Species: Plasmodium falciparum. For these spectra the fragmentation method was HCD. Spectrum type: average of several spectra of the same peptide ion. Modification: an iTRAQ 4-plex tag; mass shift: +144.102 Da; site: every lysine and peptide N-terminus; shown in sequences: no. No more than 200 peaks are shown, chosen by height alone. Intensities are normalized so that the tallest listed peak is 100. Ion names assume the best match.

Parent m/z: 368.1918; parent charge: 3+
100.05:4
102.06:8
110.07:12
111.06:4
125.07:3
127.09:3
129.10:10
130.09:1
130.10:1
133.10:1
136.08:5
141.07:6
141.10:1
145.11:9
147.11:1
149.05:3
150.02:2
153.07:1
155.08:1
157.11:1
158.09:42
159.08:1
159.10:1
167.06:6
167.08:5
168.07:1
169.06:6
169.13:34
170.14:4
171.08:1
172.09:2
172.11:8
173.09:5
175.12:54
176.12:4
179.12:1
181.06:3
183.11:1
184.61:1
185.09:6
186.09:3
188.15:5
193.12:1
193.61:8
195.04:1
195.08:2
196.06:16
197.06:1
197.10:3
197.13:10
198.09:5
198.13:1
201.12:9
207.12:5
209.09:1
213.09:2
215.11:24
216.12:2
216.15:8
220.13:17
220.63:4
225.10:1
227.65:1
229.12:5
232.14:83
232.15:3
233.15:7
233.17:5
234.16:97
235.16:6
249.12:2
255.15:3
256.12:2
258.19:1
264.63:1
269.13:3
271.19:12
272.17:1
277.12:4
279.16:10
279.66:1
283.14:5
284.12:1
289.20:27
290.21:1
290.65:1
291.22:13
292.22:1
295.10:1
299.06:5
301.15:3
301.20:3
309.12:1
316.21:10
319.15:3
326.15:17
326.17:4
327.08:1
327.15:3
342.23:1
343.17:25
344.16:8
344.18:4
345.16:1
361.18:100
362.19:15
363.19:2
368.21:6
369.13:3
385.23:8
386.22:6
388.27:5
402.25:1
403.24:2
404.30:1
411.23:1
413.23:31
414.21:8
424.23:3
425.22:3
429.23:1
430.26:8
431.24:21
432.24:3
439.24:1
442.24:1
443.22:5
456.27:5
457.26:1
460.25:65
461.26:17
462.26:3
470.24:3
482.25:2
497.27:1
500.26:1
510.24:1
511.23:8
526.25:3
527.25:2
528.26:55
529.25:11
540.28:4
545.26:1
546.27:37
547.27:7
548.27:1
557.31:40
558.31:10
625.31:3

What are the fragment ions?
175.12 [y1 +R], 232.14 [y2 +G], 361.18 [y3 +E], 460.25 [y4 +V], 557.31 [y5 +P], 279.16 [y5^2], 216.15 [b1 +A], 431.24 [b3 +TN], 546.27 [b4 +D], 157.11 [y1-H2O], 158.09 [y1-NH3], 215.11 [y2-NH3], 343.17 [y3-H2O], 344.16 [y3-NH3], 172.09 [y3-H2O^2], 442.24 [y4-H2O], 443.22 [y4-NH3], 540.28 [y5-NH3], 413.23 [b3-H2O], 414.21 [b3-NH3], 528.26 [b4-H2O], 625.31 [b5-H2O], 188.15 [a1], 289.20 [a2], 403.24 [a3], 169.13 [internal PV-CO], 185.09 [internal DP-CO], 197.13 [internal PV], 201.12 [internal VE-CO], 213.09 [internal DP], 229.12 [internal VE], 326.17 [internal PVE], 102.06 [immonium E], 145.11 [whole tag], 159.10 [y1-NH3 iso1], 170.14 [internal PV-CO iso1], 176.12 [y1 iso1], 198.13 [internal PV iso1], 216.12 [y2-NH3 iso1], 233.15 [y2 iso1], 279.66 [y5^2 iso1], 290.21 [a2 iso1], 344.18 [y3-H2O iso1], 345.16 [y3-NH3 iso1], 362.19 [y3 iso1], 363.19 [y3 iso2], 432.24 [b3 iso1], 461.26 [y4 iso1], 462.26 [y4 iso2], 529.25 [b4-H2O iso1], 547.27 [b4 iso1], 548.27 [b4 iso2], 558.31 [y5 iso1]

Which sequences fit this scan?
ATNDPVEGR
Assignment confidence: 99%
Other contenders: none

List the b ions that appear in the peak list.
b1, b3 and b4.